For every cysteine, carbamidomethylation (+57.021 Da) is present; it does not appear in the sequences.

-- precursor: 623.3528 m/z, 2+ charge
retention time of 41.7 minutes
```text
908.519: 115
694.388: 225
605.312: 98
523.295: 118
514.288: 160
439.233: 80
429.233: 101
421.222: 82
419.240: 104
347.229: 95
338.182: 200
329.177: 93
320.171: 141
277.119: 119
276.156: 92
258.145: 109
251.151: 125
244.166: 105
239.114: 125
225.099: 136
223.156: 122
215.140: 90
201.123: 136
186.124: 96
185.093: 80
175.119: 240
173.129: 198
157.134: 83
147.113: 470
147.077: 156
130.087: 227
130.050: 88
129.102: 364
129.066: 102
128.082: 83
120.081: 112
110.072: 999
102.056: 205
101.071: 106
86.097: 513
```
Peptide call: SLHTIPAHIEK
Assignment confidence: 0.99
Chemical formula: C56H92N16O16 | Error: +2.7 ppm | Share of listed intensity explained: 74% | Backbone bonds with an ion: 7 of 10 | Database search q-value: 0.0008 | Neutral mass: 1244.691 Da | Termini: one end was not made by the enzyme
Annotation: {"86.097": "L/I immonium", "102.056": "E immonium", "110.072": "H immonium", "129.102": "y1-H2O", "130.087": "y1-NH3", "147.113": "y1", "173.129": "a2", "201.123": "b2", "215.140": "int(TI)", "223.156": "int(LH-CO)", "239.114": "int(HT)", "251.151": "int(LH)", "258.145": "y2-H2O", "276.156": "y2", "320.171": "b3-H2O", "338.182": "b3", "419.240": "int(IPAH)", "421.222": "b4-H2O", "429.233": "b8²⁺", "439.233": "b4", "514.288": "y9-H2O²⁺", "523.295": "y9²⁺", "694.388": "y6", "908.519": "y8"}

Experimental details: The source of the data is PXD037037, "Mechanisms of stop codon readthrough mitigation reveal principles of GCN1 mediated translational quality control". Species listed for the study: Caenorhabditis elegans and Homo sapiens. Peptides were produced with trypsin as the protease. Instrument: Q Exactive HF (fragmentation by HCD).